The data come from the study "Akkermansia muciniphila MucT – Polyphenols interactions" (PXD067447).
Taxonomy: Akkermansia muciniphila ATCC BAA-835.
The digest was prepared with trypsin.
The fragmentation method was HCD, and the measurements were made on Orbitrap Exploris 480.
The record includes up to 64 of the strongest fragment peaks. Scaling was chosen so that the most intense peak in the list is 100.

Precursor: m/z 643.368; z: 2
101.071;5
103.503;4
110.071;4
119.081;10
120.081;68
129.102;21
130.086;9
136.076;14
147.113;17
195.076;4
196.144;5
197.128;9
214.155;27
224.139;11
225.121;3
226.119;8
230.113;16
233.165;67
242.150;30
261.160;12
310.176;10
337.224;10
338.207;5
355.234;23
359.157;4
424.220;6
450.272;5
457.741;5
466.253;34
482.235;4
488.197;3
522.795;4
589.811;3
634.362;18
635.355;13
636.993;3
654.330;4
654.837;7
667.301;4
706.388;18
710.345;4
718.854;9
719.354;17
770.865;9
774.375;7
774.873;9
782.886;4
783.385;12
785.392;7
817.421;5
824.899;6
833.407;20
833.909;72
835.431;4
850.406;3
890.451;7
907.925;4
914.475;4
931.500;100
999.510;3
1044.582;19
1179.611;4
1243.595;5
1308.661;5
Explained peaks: y_1 at 147.113; y_4 at 450.272; y_6 at 635.355; y_7 at 706.388; y_9 at 931.500; y_9(2+) at 466.253; y_10 at 1044.582; y_10(2+) at 522.795; b_2 at 242.150; b_3 at 355.234; y_1-H2O at 129.102; y_1-NH3 at 130.086; y_8-NH3 at 817.421; y_9-NH3 at 914.475; y_9-NH3(2+) at 457.741; b_2-H2O at 224.139; b_2-NH3 at 225.121; b_3-H2O at 337.224; b_3-NH3 at 338.207; a_1 at 101.071; a_2 at 214.155; prec-H2O(2+) at 634.362; internal PQ at 226.119; internal PQAGQ at 482.235; imm(F) at 120.081
Ranked matches:
  QLLPQAGQFGVK (near certain, 99%)
Mods: none; Monoisotopic mass: 1284.7190 Da; Intensity explained: 54%; Bonds covered: 6 of 11; Source protein: Xylose isomerase domain protein TIM barrel (Amuc_0254, B2UME8); Position in protein: 170-181; Taxon: Akkermansia muciniphila; Observed mass: 1284.721 Da; Order not shown by the fragments: Q1-L2, P4-Q5, G7-Q8, F9-V11